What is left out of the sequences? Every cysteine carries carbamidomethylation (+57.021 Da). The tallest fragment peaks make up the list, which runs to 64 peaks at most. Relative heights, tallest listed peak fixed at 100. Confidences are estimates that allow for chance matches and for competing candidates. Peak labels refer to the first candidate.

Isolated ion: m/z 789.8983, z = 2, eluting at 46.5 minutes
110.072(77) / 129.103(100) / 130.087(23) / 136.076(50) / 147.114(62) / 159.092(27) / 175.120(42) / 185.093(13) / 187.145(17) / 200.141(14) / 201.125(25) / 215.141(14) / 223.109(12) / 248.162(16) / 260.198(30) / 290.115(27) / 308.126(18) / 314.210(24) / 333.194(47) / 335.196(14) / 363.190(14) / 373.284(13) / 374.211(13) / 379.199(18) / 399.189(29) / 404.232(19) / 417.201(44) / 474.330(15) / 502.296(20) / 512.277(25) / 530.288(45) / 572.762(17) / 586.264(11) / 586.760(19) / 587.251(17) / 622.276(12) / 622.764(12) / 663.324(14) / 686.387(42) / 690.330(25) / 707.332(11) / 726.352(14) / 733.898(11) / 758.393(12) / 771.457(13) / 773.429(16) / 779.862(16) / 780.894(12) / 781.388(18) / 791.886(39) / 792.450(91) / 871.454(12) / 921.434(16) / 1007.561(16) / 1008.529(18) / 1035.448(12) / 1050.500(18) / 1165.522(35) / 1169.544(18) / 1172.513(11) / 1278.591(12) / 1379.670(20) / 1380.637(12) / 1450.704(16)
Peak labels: [(175.120, "y1 +R"), (758.393, "y5"), (921.434, "y6 +Y"), (1050.500, "y7 +E"), (1165.522, "y8 +D"), (1278.591, "y9 +I"), (1379.670, "y10 +T"), (690.330, "y10++"), (1450.704, "y11 +A"), (200.141, "b2 +KA"), (512.277, "b5-NH3"), (780.894, "p-H2O++"), (781.388, "p-NH3++"), (136.076, "Y immonium")]
Proposed peptide: KATIDEYKEYYR
Assignment confidence: 99%
Chemical formula: C72H107N17O23; Explained intensity: 20%; Backbone bonds with an ion: 8 of 11; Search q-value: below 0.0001; Protein: Glucose-signaling factor 2 (CAALFM_C100210CA, A0A1D8PC56); Organism: Candida albicans; Measured neutral mass: 1577.782 Da; Residues whose order the peaks leave open: K8-Y11

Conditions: The sample was sourced from Candida albicans. Sample conditions: material: isolated mitochondria; extract: FASP trypsin digest. Digestion enzyme: trypsin. Fragmentation was carried out by HCD, with LTQ Orbitrap Elite as the instrument.